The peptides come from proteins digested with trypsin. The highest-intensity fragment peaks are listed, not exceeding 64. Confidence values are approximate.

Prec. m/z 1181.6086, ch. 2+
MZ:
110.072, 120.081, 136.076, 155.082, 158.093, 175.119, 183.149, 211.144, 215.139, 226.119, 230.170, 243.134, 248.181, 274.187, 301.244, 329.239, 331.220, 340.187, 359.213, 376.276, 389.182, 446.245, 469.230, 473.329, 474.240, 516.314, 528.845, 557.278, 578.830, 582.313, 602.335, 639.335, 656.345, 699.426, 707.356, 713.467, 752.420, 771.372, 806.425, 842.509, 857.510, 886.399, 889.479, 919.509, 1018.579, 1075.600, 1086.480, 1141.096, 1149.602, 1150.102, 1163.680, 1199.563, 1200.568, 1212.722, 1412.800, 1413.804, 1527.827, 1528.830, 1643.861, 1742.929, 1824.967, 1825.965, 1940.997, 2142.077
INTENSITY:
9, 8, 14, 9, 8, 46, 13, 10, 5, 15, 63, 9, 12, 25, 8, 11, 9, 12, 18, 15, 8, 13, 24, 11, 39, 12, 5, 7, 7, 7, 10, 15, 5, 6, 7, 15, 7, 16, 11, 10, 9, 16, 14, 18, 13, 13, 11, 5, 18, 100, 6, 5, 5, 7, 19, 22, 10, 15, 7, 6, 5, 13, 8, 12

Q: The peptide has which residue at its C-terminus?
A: Arginine (R)

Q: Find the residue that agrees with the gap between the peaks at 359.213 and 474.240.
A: A difference of 115.027 is observed; it matches aspartate (D), residue mass 115.027.

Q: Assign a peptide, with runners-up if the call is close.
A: [TMT6plex]-EDM[Oxidation]VDDAELLELVELEVR
Conf.: good, 90%

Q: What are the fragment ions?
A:
m/z 230.170: intact tag
m/z 175.119: y1
m/z 474.240: b2
m/z 274.187: y2
m/z 1413.804: y12 13C
m/z 1412.800: y12
m/z 359.213: b1
m/z 1149.602: p-CH4SO++
m/z 886.399: b6-CH4SO
m/z 771.372: b5-CH4SO
m/z 1528.830: y13 13C
m/z 446.245: a2
m/z 516.314: y4
m/z 1086.480: b8-CH4SO
m/z 1527.827: y13
m/z 857.510: y7
m/z 331.220: a1
m/z 158.093: y1-NH3
m/z 557.278: b3-CH4SO
m/z 1212.722: y10
m/z 656.345: b4-CH4SO
m/z 1824.967: y16-CH4SO
m/z 1199.563: b9-CH4SO
m/z 1200.568: b9-CH4SO 13C

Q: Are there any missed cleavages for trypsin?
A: None.